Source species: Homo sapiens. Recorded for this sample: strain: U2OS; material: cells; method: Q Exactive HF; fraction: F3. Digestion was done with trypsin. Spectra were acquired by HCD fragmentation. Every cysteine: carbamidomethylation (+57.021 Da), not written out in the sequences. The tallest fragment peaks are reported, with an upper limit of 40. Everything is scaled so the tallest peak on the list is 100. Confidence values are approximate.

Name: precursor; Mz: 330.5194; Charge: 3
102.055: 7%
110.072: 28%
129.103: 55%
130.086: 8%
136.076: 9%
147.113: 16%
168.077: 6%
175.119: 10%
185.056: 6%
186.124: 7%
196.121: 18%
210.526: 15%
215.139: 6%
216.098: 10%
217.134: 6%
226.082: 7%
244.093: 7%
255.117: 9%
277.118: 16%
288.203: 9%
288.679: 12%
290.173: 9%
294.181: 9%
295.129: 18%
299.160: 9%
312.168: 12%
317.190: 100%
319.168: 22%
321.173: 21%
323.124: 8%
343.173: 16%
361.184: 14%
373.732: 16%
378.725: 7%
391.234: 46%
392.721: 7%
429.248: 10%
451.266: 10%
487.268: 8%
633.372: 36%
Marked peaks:
102.055: imm(E)
129.103: y1-H2O
130.086: y1-NH3
147.113: y1
186.124: int GK
196.121: y3++
216.098: a2
226.082: b2-H2O
244.093: b2
288.679: y5++
294.181: y2
317.190: y6++
373.732: y7++
391.234: y3
429.248: y8-H2O++
633.372: y6
Putative peptide: NEIGGKPFK - 99%
Mods: none
Matched intensity: 56%
Protein match: Zinc finger protein 195 (ZNF195, O14628)
Taxon: Homo sapiens
Precursor neutral mass: 988.536 Da
Order taken from the database: N1-E2, G5-K6